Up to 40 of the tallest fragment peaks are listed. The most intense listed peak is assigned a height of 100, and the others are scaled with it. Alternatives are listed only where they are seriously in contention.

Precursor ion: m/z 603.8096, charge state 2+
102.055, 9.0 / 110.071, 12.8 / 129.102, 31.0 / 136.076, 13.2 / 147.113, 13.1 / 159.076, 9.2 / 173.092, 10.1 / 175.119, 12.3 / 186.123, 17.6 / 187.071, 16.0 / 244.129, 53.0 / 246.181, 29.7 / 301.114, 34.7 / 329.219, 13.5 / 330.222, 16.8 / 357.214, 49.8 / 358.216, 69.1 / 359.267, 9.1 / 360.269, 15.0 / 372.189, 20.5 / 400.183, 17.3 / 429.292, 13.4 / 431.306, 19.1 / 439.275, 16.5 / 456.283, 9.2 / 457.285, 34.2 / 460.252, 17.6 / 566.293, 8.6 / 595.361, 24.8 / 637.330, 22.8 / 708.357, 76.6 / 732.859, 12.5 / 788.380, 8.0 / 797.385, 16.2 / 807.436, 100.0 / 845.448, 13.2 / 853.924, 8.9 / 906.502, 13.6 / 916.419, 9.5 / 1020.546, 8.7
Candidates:
#1 GENVVAAEVYR (confident)
Mods: none
Elemental formula: C52H83N15O18
Calculated mass: 1205.6041 Da
Mass error: +0.5 ppm
Share of listed intensity explained: 32%
Source protein: beta-galactosidase (Amuc_0824, B2UQC2)
Residues: 219-229
Neutral mass: 1205.605 Da
Residues the ladder does not order: G1-E2, V5-A6, E8-Y10
Annotated peaks: 807.436 y7, 301.114 b3, 637.330 y5, 372.189 a4, 400.183 b4, 187.071 b2, 906.502 y8, 136.076 imm(Y), 175.119 y1, 159.076 a2, 102.055 imm(E), 1020.546 y9, 566.293 y4

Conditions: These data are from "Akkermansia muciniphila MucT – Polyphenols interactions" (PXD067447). Origin (species): Akkermansia muciniphila ATCC BAA-835. Sample details: strain: MucT (ATCC BAA-835); material: cells; medium: basal medium; treatment: vehicle control; time: 12 h. Protease for the digest: trypsin. The spectra come from Orbitrap Exploris 480, and fragmentation was by HCD.